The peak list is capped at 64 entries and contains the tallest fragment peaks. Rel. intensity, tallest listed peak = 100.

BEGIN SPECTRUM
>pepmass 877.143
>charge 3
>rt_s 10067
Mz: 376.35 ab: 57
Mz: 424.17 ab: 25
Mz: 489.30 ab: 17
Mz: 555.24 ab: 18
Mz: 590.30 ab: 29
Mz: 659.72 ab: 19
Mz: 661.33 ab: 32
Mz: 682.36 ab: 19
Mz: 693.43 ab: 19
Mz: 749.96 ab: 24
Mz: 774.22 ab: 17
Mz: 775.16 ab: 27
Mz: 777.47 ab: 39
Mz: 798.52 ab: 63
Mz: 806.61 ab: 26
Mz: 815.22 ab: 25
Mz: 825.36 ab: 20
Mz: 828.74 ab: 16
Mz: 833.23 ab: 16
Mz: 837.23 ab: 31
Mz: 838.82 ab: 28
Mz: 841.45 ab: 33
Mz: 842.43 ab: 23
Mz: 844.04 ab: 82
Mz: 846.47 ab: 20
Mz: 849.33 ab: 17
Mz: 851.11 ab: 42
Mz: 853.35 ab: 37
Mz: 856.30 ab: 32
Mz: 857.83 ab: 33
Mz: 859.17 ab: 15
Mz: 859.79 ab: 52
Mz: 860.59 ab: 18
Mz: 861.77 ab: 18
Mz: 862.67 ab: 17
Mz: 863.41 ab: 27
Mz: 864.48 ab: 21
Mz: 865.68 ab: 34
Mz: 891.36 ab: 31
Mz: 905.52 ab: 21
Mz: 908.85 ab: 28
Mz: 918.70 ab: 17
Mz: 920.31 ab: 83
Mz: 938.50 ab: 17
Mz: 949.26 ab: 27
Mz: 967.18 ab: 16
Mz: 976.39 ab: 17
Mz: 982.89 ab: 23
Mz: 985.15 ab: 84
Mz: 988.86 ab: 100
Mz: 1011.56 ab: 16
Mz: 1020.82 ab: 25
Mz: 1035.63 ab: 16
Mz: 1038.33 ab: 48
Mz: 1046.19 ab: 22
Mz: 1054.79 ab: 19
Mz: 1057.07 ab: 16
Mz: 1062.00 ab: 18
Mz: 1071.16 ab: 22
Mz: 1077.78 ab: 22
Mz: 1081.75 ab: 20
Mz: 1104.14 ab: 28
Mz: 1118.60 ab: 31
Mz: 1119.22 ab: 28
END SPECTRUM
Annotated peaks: 376.35 [y1] | 489.30 [y2] | 590.30 [y3] | 661.33 [y4] | 938.50 [y6] | 693.43 [y10^2] | 775.16 [y11^2] | 682.36 [b4] | 1081.75 [b7] | 846.47 [b12^2] | 985.15 [b14^2] | 1020.82 [b15^2] | 1071.16 [b16^2] | 1011.56 [b15-18^2] | 1118.60 [b17-18^2]
ID: [+229.1629]-LILLWNVYGDC[+57.0215]DNYATLK[+229.1629]
Estimated probability: 0.99
Mods: a TMT 6/10/11-plex tag on the N-terminus, carbamidomethylation on C11 and a TMT 6/10/11-plex tag on K18; Explained intensity: 23%; Cleavages seen: 8 of 17; Source protein: U5 small nuclear ribonucleoprotein 40 kDa protein (SNRNP40, Q96DI7); Protein positions: 89-106; Taxon: Homo sapiens; Precursor neutral mass: 2628.407 Da

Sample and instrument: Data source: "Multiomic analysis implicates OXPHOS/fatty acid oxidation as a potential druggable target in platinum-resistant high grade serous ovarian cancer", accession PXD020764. Sample from Homo sapiens. Sample details: material: cells; health: high grade serous ovarian cancer; extract: acetyl-lysine peptide enrichment (acetylome); multiplexed conditions: cell line pairs (platinum-sensitive and resistant), carboplatin 8 h, 24 h or vehicle, plus bridge channel. The peptides result from digestion with trypsin. These are CID spectra acquired on Orbitrap Fusion. Expect fragment mass errors of up to 0.5 m/z.